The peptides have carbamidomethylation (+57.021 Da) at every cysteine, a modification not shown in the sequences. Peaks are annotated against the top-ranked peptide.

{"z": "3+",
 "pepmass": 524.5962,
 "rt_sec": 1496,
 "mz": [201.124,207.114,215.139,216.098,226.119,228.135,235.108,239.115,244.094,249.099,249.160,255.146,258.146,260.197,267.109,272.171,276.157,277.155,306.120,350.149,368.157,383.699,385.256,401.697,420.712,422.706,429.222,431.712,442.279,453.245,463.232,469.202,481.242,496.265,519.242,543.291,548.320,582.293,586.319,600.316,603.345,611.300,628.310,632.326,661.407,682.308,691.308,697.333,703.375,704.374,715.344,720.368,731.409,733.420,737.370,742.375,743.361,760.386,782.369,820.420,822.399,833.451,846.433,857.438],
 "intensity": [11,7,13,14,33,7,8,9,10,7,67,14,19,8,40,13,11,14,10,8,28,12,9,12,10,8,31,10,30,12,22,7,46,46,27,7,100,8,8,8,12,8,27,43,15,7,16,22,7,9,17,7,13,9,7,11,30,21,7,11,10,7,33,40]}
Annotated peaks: 276.157 = y2, 519.242 = y4, 632.326 = y5, 760.386 = y6, 857.438 = y7, 429.222 = y7++, 267.109 = b2, 368.157 = b3, 481.242 = b4, 628.310 = b5, 715.344 = b6, 258.146 = y2-H2O, 742.375 = y6-H2O, 743.361 = y6-NH3, 420.712 = y7-NH3++, 249.099 = b2-H2O, 350.149 = b3-H2O, 463.232 = b4-H2O, 697.333 = b6-H2O, 239.115 = a2, 453.245 = a4, 600.316 = a5, 207.114 = int FS-CO, 215.139 = int TL, 216.098 = int NE-CO, 226.119 = int PQ, 228.135 = int LN, 235.108 = int FS, 244.094 = int NE, 582.293 = int PQLNE
Ranking:
1) HETLFSPQLNEEK [very high]
PTMs: none
Molecular formula: C69H106N18O24
Calculated monoisotopic mass: 1570.7627 Da
Share of listed intensity explained: 51%
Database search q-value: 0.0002
From protein: Spermine oxidase-like isoform X2 (LOC113510349, A0ABM3MA62)
Protein positions: 302-314
Species: Galleria mellonella

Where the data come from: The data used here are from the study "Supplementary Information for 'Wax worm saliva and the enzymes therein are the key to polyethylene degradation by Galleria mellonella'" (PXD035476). The biological material was derived from Galleria mellonella. Recorded for this sample: material: saliva; time: larva; medium: beeswax. Digested with trypsin. Mass spectrometer: Q Exactive HF.